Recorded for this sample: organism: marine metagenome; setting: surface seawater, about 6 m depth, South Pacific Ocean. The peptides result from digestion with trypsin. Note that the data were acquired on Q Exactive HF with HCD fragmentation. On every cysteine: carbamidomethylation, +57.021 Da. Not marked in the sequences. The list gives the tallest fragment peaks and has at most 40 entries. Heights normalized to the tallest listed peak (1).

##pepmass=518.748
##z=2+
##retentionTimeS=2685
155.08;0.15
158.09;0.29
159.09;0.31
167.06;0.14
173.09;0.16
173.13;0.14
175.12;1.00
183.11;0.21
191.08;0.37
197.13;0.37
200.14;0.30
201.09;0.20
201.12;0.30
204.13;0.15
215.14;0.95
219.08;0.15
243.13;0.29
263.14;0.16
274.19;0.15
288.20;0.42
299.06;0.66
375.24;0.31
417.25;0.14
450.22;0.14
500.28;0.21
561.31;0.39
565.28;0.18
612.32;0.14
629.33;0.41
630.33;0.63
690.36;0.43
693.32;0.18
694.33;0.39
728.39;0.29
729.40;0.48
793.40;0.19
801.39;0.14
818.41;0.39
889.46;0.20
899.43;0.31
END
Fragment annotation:
ion	m/z
b2-CH4SO	155.08
y1-NH3	158.09
imm W	159.09
y1	175.12
a2	191.08
b2	219.08
y2	288.20
y3	375.24
y4	561.31
y5	690.36
y6-NH3	801.39
y6	818.41
y7	889.46
Best hit: M(ox)AQEWSLR
ID confidence: secure, 99%
Backbone bonds with an ion: 7 of 7
Observed mass: 1035.481 Da